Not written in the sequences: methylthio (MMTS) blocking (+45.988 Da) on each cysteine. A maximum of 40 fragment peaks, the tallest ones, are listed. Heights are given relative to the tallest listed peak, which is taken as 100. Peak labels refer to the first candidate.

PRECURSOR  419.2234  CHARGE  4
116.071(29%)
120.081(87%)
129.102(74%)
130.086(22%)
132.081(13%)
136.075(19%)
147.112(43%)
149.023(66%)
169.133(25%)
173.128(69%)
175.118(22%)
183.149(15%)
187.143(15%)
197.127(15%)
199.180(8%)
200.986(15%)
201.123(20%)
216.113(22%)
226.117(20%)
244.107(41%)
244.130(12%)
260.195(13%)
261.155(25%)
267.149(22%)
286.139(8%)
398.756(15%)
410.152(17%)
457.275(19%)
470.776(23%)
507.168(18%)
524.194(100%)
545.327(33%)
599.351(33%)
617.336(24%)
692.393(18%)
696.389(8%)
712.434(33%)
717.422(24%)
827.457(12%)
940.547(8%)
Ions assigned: 129.102 is b2^2, 130.086 is y1-17, 147.112 is y1, 244.130 is y2-17, 261.155 is y2, 410.152 is y3, 470.776 is b8^2, 507.168 is y4-17, 524.194 is y4, 599.351 is b5, 712.434 is b6, 940.547 is b8
Best candidate: KKNDLILDPINCNK
Confidence: 99%
Next best: none
Molecular formula: C71H124N20O22S2
Theoretical neutral mass: 1672.8640 Da
Error: +0.3 ppm
Matched intensity: 37%
Cleavages seen: 8 of 13
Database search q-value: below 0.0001
Protein match: Translation initiation factor eIF2B subunit gamma (GCD1, P09032)
Position in protein: 345-358
Organism: Saccharomyces cerevisiae
Order not fixed by the main ion series: N3-L5, L7-D8, P9-I10

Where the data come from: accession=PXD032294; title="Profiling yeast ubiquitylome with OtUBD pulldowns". The sample was prepared from Saccharomyces cerevisiae. Experimental condition: material: whole cell lysate, affinity pulldown eluate; medium: YPD; time: mid-exponential phase. The protein sample was treated with trypsin for digestion. Recorded on Q Exactive.